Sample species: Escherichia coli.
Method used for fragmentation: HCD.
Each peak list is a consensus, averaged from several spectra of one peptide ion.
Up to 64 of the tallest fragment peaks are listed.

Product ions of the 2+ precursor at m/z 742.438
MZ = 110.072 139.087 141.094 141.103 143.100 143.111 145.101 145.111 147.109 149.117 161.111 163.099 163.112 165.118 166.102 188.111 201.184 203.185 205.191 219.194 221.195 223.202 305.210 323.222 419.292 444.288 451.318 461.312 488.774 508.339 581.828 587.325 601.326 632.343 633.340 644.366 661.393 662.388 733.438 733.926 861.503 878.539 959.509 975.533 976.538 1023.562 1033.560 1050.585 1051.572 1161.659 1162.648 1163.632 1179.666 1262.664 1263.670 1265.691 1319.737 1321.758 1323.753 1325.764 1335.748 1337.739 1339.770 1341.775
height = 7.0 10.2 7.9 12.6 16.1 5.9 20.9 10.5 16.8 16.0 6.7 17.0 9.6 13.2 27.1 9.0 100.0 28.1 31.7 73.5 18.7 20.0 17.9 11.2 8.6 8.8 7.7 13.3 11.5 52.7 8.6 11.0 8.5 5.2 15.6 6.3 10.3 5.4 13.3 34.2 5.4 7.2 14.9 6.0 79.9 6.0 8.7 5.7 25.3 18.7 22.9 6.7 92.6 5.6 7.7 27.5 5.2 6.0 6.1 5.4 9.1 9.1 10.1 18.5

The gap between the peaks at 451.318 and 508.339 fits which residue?
That is a gap of 57.021, so it matches glycine (G) (residue mass 57.021).

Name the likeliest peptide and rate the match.
#1 (+304.21)-RAETVDGK(+304.21) (prob. 99%)

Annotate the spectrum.
305.210: cleaved tag | 451.318: y1 | 461.312: b1 | 488.774: b6^2 | 508.339: y2 | 644.366: b3-17 | 661.393: b3 | 662.388: b3 13C | 733.438: p-18^2 | 733.926: p-17^2 | 861.503: b5 | 959.509: b6-17 | 976.538: b6 | 1023.562: y7 | 1033.560: b7

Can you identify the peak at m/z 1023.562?
Identity of m/z 1023.562: y7 - the last 7 residues (AETVDGK), charge 1+.

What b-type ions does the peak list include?
b1, b3, b5, b6 and b7.

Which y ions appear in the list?
y1, y2 and y7.